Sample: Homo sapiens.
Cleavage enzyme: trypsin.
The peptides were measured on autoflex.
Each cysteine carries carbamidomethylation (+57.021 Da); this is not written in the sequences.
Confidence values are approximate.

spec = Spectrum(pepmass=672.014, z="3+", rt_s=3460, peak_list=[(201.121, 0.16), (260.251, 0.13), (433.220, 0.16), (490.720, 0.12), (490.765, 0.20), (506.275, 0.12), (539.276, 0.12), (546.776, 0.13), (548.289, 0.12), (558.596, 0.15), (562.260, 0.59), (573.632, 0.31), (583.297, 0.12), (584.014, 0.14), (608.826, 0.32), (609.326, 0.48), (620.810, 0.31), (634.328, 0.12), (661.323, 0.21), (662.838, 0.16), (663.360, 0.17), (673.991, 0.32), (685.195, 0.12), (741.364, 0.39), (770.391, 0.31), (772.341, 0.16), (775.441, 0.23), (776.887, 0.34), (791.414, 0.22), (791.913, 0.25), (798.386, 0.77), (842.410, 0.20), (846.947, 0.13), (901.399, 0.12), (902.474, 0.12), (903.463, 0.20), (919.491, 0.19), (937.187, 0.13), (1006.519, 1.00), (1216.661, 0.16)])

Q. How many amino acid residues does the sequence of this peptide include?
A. It contains 19 residues.

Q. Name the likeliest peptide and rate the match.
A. (pyro)-QALHEVHPISSGLEAMALK
Estimated probability: 99%

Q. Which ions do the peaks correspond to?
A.
| m/z | ion |
|---|---|
| 201.121 | int IS |
| 433.220 | b4 |
| 539.276 | b10-H2O++ |
| 548.289 | b10++ |
| 562.260 | b5 |
| 573.632 | y16+++ |
| 608.826 | y12++ |
| 609.326 | y12++ isotope |
| 661.323 | b6 |
| 741.364 | b14++ |
| 770.391 | a7 |
| 775.441 | y7 |
| 776.887 | b15++ |
| 791.414 | y15++ |
| 791.913 | y15++ isotope |
| 798.386 | b7 |
| 842.410 | b16++ |
| 902.474 | y9-NH3 |
| 919.491 | y9 |
| 1006.519 | y10 |
| 1216.661 | y12 |